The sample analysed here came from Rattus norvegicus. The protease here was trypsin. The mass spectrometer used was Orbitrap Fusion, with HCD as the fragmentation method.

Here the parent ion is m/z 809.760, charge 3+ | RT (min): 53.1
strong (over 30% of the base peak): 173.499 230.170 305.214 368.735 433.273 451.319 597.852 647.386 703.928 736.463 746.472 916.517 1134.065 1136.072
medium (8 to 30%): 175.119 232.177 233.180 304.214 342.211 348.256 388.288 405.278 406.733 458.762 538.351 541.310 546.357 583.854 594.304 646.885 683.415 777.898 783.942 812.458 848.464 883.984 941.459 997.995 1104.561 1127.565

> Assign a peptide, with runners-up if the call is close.
* (+304.21)-QLHEYETELEDERK(+304.21) (prob. 99%)

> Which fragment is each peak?
y2++ (304.214); cleaved tag (305.214); b3++ (342.211); y3++ (368.735); a1 (405.278); b4++ (406.733); b1 (433.273); y1 (451.319); b2 (546.357); b7-H2O++ (594.304); b3 (683.415); y3 (736.463); b4 (812.458); y12++ (941.459); y13++ (997.995); b6 (1104.561)

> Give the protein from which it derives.
Myosin-11 (Fragments) (Myh11, Q63862), residues 952 to 965.

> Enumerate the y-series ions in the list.
y1, y2, y3, y12 and y13.

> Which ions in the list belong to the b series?
b1, b2, b3, b4 and b6.

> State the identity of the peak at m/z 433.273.
What appears at m/z 433.273 is b1, namely the first residue (Q), charge 1+.